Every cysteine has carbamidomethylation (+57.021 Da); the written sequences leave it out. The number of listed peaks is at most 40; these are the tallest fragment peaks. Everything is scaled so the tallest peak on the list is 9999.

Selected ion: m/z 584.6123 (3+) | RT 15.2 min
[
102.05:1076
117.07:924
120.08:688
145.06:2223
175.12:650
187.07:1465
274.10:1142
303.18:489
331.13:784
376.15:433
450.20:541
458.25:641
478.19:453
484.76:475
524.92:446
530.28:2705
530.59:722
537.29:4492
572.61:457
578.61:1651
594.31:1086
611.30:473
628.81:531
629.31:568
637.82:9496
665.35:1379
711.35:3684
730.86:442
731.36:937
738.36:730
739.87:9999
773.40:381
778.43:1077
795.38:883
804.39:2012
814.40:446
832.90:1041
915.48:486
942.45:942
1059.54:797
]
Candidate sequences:
#1 SGEGFSQGSHLQPHQR, probability 99%
Calculated monoisotopic mass: 1750.8135 Da
Backbone bonds with an ion: 13 of 15
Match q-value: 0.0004
Precursor neutral mass: 1750.815 Da
Termini: one end was not made by the enzyme
Order taken from the database: G8-S9, P13-H14
Peak assignments:
- 102.05: immonium E
- 117.07: a2
- 120.08: immonium F
- 145.06: b2
- 175.12: y1
- 187.07: internal-GE
- 274.10: b3
- 303.18: y2
- 331.13: b4
- 450.20: a5
- 458.25: y7^2
- 478.19: b5
- 530.28: y9^2
- 537.29: y4
- 578.61: precursor-H2O^3
- 594.31: y10^2
- 628.81: y11-H2O^2
- 629.31: y11-NH3^2
- 637.82: y11^2
- 665.35: y5
- 711.35: y12^2
- 730.86: y13-H2O^2
- 731.36: y13-NH3^2
- 739.87: y13^2
- 778.43: y6
- 795.38: y14-H2O^2
- 804.39: y14^2
- 832.90: y15^2
- 915.48: y7
- 1059.54: y9

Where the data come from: Recorded for this sample: run type: standard; material: synthetic tryptic peptide pool. MS2 spectra: HCD, acquired on Orbitrap Fusion ETD. Source: synthetic peptides.